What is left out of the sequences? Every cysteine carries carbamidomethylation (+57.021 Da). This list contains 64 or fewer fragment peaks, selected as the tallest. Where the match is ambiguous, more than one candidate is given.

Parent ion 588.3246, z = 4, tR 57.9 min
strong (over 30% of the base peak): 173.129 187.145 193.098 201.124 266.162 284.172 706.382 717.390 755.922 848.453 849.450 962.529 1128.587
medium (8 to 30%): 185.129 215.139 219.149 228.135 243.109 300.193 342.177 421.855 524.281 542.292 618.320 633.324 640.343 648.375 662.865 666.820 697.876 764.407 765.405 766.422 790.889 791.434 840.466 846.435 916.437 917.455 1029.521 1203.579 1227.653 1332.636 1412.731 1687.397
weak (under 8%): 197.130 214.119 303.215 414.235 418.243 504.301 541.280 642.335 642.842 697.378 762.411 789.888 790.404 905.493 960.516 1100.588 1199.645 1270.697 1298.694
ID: TVVNQLNAVSTEERAIELVHK, near certain
PTMs: none
Elemental formula: C101H172N30O34
Calculated monoisotopic mass: 2349.2652 Da
Precursor mass error: +1.7 ppm
Matched intensity: 42%
Cleavages seen: 10 of 20
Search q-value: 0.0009
Source protein: AT02348p (UQCR-C2, Q9VV75)
Precursor neutral mass: 2349.269 Da
Assigned peaks: 173.129: a2, 201.124: b2, 266.162: y2-H2O, 284.172: y2, 300.193: b3, 342.177: int(VNQ), 414.235: b4, 524.281: b5-H2O, 542.292: b5, 662.865: y11 2+, 697.378: y12-H2O 2+, 697.876: y12-H2O 2+ M+1, 706.382: y12 2+, 717.390: y19 3+, 755.922: y13 2+, 791.434: y14 2+, 840.466: b8, 848.453: y15 2+, 960.516: y17-NH3 2+

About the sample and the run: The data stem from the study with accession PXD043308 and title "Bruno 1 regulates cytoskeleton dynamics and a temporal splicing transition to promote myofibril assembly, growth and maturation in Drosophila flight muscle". Origin (species): Drosophila melanogaster. The sample: material: flight muscle. The proteins had been digested by trypsin. Fragment spectra were generated by HCD and measured on Q Exactive HF.